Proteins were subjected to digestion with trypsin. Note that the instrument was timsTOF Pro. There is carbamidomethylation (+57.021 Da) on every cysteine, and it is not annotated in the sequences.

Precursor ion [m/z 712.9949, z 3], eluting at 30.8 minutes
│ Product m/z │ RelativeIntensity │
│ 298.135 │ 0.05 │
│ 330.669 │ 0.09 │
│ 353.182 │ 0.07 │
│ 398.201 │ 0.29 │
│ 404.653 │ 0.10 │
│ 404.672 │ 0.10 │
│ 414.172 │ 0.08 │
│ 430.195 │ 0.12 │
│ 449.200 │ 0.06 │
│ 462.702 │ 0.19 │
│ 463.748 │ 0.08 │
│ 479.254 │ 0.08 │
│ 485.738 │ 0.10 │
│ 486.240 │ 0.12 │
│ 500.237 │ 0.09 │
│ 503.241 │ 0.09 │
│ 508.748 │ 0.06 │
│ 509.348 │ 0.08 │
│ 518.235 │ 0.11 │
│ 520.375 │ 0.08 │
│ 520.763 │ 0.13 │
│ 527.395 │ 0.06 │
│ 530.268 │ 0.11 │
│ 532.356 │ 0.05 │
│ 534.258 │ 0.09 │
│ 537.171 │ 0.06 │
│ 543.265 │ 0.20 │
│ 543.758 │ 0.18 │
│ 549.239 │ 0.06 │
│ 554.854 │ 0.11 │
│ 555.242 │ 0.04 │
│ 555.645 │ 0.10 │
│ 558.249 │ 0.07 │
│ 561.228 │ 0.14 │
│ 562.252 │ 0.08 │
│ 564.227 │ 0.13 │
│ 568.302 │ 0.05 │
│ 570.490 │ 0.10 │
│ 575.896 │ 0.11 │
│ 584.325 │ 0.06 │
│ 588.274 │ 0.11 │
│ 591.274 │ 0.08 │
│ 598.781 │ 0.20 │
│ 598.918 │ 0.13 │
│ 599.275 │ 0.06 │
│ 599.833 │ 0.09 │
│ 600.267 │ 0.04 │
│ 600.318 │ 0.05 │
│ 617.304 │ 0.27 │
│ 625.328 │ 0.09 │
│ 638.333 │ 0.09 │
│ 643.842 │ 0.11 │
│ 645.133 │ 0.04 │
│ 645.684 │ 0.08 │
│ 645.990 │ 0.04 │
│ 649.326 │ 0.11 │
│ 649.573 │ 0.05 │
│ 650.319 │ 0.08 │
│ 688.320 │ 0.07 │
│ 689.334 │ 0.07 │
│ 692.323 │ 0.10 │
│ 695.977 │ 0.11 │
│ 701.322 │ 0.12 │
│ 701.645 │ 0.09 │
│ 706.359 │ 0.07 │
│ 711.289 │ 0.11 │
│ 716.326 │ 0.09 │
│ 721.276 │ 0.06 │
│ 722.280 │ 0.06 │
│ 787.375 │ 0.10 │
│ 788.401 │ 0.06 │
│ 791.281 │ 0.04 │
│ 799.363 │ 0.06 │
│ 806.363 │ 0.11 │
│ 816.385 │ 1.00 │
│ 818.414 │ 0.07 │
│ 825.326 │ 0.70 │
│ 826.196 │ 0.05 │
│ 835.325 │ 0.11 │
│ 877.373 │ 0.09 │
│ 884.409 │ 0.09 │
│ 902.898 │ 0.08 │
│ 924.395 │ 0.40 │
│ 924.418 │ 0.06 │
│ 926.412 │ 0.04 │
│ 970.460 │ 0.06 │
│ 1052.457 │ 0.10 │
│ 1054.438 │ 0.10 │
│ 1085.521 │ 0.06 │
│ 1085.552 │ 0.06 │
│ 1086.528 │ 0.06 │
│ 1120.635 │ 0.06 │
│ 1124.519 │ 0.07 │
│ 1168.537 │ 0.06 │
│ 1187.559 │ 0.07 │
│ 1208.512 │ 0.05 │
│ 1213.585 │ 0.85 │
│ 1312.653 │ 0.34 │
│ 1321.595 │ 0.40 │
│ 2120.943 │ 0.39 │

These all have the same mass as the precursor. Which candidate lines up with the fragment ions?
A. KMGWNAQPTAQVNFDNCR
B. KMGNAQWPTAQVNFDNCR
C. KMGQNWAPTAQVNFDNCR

A, that is, KMGWNAQPTAQVNFDNCR.

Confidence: confident, 99%
Fragment annotation: y_3 at 449.20; y_4 at 564.23; y_5 at 711.29; y_6 at 825.33; y_7 at 924.40; y_7^2 at 462.70; y_8 at 1052.46; y_9^2 at 562.25; y_11 at 1321.60; b_4 at 503.24; b_6 at 688.32; b_7 at 816.39; b_10 at 1085.52; b_10^2 at 543.27; b_11 at 1213.59; b_12 at 1312.65; b_14^2 at 787.38; y_6-17^2 at 404.65; y_12-18^2 at 716.33; b_5-18 at 599.28; b_5-17 at 600.27; b_7-17 at 799.36; b_10-18^2 at 534.26; b_11-17^2 at 598.78; int(AQPT) at 398.20; b_10+i at 1086.53